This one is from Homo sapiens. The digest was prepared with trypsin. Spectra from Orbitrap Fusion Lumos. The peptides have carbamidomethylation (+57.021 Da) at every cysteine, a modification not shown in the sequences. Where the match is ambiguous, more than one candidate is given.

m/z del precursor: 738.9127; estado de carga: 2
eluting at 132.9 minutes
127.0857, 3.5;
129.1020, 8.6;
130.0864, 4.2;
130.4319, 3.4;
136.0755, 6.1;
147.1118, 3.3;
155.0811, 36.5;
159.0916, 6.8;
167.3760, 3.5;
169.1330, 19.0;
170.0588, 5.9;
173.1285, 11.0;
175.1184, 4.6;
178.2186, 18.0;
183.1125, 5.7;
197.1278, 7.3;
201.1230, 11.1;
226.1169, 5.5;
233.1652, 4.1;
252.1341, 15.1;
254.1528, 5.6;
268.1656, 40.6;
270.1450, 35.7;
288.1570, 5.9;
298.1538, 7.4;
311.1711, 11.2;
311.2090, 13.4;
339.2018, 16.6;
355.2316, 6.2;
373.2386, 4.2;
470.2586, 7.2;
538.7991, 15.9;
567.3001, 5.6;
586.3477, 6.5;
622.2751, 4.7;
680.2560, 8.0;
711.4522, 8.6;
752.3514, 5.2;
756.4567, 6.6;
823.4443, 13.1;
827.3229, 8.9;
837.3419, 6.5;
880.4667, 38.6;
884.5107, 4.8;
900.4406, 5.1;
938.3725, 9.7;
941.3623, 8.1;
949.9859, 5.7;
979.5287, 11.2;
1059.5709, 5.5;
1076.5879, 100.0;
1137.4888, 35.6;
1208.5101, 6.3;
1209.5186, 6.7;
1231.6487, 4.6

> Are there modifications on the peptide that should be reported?
No modification to report.

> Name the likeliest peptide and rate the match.
LSSLPVGPSFLGFR [99%]

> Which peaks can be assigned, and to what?
175.1184 → y1
823.4443 → y7
880.4667 → y8
979.5287 → y9
1076.5879 → y10
538.7991 → y10++
201.1230 → b2
288.1570 → b3
1059.5709 → y10-NH3
183.1125 → b2-H2O
270.1450 → b3-H2O
173.1285 → a2